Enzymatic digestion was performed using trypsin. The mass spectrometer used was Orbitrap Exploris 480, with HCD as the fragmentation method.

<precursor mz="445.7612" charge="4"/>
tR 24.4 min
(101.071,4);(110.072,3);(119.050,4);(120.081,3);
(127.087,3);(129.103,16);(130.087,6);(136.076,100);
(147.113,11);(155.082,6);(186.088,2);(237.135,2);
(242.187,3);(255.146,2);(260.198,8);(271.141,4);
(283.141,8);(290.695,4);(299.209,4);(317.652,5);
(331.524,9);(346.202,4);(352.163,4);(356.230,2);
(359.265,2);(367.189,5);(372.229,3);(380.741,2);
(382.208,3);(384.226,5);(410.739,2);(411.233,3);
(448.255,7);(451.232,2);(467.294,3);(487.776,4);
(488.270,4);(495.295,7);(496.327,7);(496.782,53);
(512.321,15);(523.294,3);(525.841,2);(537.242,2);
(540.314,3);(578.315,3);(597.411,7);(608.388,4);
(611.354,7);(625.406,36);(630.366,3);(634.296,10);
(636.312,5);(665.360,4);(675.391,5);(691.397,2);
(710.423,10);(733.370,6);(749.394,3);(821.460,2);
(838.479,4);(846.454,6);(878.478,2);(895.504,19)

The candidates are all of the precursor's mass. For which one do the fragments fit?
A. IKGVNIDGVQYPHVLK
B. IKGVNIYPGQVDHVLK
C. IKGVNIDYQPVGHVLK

Answer: B (IKGVNIYPGQVDHVLK).

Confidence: 0.99
Peak identities:
* 101.071 = imm(Q)
* 110.072 = imm(H)
* 127.087 = internal-PG-28
* 129.103 = y1-18
* 130.087 = y1-17
* 136.076 = imm(Y)
* 147.113 = y1
* 155.082 = internal-PG
* 186.088 = internal-GQ
* 237.135 = internal-HV
* 242.187 = b2
* 260.198 = y2
* 271.141 = internal-GVN
* 283.141 = internal-PGQ
* 299.209 = b3
* 331.524 = y9^3
* 352.163 = internal-VDH
* 359.265 = y3
* 382.208 = internal-PGQV
* 384.226 = internal-GVNI
* 410.739 = y7-18^2
* 411.233 = y7-17^2
* 448.255 = y8^2
* 451.232 = internal-VDHV
* 487.776 = y9-18^2
* 488.270 = y9-17^2
* 495.295 = b5-17
* 496.327 = y4
* 496.782 = y9^2
* 512.321 = b5
* 578.315 = y10^2
* 597.411 = a6
* 611.354 = y5
* 625.406 = b6
* 634.296 = internal-PGQVDH
* 710.423 = y6
* 821.460 = y7-17
* 838.479 = y7
* 878.478 = y8-17
* 895.504 = y8